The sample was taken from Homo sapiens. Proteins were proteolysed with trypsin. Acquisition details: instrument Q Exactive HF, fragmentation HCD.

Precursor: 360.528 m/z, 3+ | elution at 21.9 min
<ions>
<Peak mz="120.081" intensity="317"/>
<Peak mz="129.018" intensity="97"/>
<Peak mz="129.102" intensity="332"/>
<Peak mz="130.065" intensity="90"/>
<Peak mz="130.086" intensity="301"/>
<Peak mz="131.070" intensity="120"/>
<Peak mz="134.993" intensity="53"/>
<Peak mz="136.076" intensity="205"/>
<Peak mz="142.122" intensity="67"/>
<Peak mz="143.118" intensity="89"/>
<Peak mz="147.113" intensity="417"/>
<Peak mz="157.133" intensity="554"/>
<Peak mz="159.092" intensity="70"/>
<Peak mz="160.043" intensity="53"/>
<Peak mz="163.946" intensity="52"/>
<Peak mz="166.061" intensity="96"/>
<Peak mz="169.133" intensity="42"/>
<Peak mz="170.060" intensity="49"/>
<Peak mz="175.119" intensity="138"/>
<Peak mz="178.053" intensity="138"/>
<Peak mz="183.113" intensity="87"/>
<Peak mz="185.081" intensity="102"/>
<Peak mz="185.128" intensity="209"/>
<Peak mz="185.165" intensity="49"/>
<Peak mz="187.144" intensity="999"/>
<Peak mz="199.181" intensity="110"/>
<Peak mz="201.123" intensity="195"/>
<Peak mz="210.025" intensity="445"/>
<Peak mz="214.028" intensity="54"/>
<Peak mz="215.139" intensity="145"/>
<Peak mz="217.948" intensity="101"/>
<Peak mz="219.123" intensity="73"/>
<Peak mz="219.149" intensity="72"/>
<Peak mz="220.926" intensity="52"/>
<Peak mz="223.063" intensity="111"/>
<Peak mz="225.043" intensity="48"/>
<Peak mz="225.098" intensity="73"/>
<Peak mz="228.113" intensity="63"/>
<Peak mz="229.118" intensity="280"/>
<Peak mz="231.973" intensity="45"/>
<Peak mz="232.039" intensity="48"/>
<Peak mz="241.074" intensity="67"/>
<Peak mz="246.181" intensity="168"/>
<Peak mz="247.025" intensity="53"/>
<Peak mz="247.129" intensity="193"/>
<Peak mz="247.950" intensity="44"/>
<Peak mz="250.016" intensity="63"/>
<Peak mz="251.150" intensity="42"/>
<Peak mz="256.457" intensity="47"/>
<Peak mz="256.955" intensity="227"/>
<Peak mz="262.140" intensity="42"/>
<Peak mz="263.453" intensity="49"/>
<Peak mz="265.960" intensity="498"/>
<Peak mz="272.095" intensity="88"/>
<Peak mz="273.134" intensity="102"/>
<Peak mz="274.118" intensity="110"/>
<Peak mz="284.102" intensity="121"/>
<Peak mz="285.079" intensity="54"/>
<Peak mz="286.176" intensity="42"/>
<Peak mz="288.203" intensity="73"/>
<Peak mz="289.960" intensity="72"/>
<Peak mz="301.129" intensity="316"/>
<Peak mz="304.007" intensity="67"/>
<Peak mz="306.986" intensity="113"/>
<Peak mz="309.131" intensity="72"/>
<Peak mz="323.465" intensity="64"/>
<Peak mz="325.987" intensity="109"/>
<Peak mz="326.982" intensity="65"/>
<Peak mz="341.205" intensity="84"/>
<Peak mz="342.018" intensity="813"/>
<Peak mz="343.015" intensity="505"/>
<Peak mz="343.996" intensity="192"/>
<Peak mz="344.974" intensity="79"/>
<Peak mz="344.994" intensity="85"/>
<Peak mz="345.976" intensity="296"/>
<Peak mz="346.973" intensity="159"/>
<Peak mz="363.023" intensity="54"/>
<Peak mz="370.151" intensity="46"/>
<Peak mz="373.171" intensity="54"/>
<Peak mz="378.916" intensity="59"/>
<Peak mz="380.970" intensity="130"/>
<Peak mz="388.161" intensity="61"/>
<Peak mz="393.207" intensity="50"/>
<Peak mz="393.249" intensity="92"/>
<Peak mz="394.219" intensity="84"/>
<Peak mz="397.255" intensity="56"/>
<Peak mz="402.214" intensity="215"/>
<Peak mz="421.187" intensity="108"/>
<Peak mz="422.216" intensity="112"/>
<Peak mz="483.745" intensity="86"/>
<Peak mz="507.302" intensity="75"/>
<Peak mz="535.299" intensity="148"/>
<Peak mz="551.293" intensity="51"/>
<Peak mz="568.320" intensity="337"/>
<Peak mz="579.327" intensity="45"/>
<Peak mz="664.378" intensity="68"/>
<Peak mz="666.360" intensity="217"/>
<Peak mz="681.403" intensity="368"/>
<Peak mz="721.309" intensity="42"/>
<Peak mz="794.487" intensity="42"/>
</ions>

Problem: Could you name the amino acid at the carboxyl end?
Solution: K (lysine).

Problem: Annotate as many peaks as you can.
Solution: 147.113 = y1, 246.181 = y2, 393.249 = y3, 579.327 = y4, 666.360 = y5, 402.214 = y6²⁺, 483.745 = y7²⁺, 129.102 = y1-H2O, 130.086 = y1-NH3, 393.207 = y6-H2O²⁺, 120.081 = imm F, 136.076 = imm Y, 159.092 = imm W

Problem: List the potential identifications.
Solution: LYHSWFVK (99%)

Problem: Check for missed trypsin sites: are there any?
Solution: Missed cleavages: none.